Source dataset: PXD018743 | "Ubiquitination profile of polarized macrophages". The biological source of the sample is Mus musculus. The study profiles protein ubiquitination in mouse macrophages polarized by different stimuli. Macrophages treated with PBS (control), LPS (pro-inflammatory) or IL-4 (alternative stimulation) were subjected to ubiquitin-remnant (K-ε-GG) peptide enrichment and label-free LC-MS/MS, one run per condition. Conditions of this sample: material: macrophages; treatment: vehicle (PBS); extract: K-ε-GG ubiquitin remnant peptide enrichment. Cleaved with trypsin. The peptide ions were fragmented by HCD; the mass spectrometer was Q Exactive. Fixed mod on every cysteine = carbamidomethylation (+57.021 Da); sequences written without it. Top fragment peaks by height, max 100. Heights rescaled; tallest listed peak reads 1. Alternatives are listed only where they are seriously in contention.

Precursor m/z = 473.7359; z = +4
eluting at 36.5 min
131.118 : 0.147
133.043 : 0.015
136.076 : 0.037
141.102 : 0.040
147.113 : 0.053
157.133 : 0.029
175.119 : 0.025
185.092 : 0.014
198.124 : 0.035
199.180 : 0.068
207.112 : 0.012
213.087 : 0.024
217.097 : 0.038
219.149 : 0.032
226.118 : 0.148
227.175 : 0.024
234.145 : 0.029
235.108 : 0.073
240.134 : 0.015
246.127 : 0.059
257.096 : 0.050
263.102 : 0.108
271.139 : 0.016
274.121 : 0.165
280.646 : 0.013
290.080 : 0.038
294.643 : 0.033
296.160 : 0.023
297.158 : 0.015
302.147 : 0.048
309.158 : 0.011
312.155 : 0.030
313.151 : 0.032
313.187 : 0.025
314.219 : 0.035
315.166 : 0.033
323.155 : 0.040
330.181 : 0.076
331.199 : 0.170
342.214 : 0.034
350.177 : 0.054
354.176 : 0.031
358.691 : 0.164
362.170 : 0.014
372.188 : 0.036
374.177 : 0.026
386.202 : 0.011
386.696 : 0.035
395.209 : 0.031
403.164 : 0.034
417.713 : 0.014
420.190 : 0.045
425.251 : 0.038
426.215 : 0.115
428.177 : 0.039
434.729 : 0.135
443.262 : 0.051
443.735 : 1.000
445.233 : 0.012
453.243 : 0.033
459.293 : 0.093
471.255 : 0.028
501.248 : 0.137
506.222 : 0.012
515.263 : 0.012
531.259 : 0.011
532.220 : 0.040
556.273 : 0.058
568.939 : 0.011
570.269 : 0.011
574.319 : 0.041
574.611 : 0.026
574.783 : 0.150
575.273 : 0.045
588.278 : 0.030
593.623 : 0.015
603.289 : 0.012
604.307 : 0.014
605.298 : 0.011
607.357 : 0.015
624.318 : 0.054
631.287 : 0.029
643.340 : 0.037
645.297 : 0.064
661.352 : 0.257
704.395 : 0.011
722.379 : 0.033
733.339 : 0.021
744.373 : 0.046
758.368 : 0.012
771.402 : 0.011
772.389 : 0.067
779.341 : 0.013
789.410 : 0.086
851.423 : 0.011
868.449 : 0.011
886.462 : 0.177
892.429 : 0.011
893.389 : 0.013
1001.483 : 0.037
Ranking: {"LCEK(gg)VFDPQSDKPSK": "secure, 99%"}
Modifications: a diglycine remnant of ubiquitin on K4
Formula: C81H130N22O28S
Monoisotopic mass: 1890.9146 Da
Error: -0.0 ppm
Bond coverage: 14 of 14
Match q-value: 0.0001
From protein: Actin-related protein 2/3 complex subunit 3 (Arpc3, Q9JM76)
Residues: 144-158
Precursor neutral mass: 1890.914 Da
Order taken from the database: none
Peak annotations:
133.043 immonium C(cam)
147.113 y_1
185.092 internal PS
198.124 internal PQ-CO
213.087 internal DP
226.118 internal PQ
234.145 y_2
235.108 internal FD-CO
246.127 a_2
263.102 internal FD
274.121 b_2
290.080 internal CE
296.160 y_8+++
313.151 internal PQS
313.187 y_3-H2O
314.219 internal K(gg)V-CO
323.155 b_4++
331.199 y_3
342.214 internal K(gg)V
354.176 internal EK(gg)-H2O
362.170 internal VFD
372.188 internal EK(gg)
386.202 y_7-H2O++
386.696 y_7-NH3++
395.209 y_7++
403.164 b_3
428.177 internal DPQS
434.729 y_8-H2O++
443.735 y_8++
453.243 internal EK(gg)V-H2O
459.293 y_4
471.255 internal EK(gg)V
501.248 y_9++
532.220 internal CEK(gg)
556.273 internal PQSDK
574.319 y_5
574.783 y_10++
593.623 y_14+++
604.307 internal K(gg)VFD
624.318 y_11++
631.287 internal CEK(gg)V
643.340 y_6-H2O
645.297 b_4
661.352 y_6
744.373 b_5
771.402 y_7-H2O
772.389 y_7-NH3
789.410 y_7
868.449 y_8-H2O
886.462 y_8
1001.483 y_9